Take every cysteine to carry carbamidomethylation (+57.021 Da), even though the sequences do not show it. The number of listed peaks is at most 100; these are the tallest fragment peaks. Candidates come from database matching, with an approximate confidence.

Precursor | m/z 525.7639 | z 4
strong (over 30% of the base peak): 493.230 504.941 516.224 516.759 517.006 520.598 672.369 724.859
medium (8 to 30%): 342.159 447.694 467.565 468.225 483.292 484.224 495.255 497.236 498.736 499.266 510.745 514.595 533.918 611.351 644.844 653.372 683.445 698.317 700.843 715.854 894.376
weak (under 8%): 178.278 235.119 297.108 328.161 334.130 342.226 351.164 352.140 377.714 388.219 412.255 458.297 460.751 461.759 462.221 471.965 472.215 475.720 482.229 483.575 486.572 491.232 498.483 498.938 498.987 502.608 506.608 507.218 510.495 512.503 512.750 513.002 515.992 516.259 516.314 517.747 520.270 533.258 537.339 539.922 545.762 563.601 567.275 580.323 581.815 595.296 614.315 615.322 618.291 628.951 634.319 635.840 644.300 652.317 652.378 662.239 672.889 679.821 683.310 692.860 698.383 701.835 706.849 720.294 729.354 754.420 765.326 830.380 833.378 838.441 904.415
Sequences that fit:
1. QSPFHGNHAAINQSQAPAPK [tentative, 60%]
Precursor neutral mass: 2099.026 Da
Peak labels: y4 (412.255), b13(3+) (468.225), y5 (483.292), b14(3+) (497.236), b15(3+) (539.922), b16(3+) (563.601), y6 (611.351), y7 (698.383), b13(2+) (701.835)

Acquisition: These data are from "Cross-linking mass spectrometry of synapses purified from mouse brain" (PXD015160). Organism: Mus musculus. Recorded for this sample: material: hippocampal synaptosomes; treatment: DSSO cross-linking. The protease used was trypsin. The peptide ions were fragmented by CID; the mass spectrometer was LTQ Orbitrap.